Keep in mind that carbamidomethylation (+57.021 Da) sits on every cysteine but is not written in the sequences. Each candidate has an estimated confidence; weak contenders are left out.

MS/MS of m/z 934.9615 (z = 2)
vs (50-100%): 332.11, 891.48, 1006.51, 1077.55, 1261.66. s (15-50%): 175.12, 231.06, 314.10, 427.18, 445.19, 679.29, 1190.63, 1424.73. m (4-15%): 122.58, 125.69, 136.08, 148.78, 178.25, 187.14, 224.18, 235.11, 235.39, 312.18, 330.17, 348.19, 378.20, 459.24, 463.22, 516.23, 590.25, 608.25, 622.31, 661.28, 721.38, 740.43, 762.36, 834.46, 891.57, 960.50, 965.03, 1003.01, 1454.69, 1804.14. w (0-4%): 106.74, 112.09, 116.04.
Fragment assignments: 175.12 -> y1, 312.18 -> y2, 459.24 -> y3, 622.31 -> y4, 721.38 -> y5, 834.46 -> y6, 891.48 -> y7, 1006.51 -> y8, 1077.55 -> y9, 1190.63 -> y10, 1261.66 -> y11, 1424.73 -> y12, 231.06 -> b2, 332.11 -> b3, 445.19 -> b4, 608.25 -> b5, 679.29 -> b6, 314.10 -> b3-H2O, 427.18 -> b4-H2O, 590.25 -> b5-H2O, 661.28 -> b6-H2O, 235.11 -> internal-YA, 330.17 -> internal-DTL, 348.19 -> internal-LYA, 378.20 -> internal-TLY, 112.09 -> Imm-R-NH3, 136.08 -> Imm-Y
Shortlist: {"DDTLYALAN(+0.98)GIVYFHR": 0.99}
Formula: C86H125N21O26 | Monoisotopic mass: 1867.9105 Da | Precursor mass error: -1.1 ppm | Bond coverage: 14 of 15 | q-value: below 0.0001 | Organism: Prevotella intermedia | Neutral mass: 1867.908 Da

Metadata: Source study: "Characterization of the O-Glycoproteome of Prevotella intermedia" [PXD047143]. Taxonomy: Prevotella intermedia ATCC 25611 = DSM 20706. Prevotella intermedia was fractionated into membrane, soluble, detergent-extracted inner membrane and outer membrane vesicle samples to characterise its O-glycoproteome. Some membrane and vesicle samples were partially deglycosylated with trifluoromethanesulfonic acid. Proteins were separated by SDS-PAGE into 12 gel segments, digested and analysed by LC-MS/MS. Conditions of this sample: strain: ATCC 25611. enzyme=trypsin. Instrument used: Orbitrap Fusion Lumos.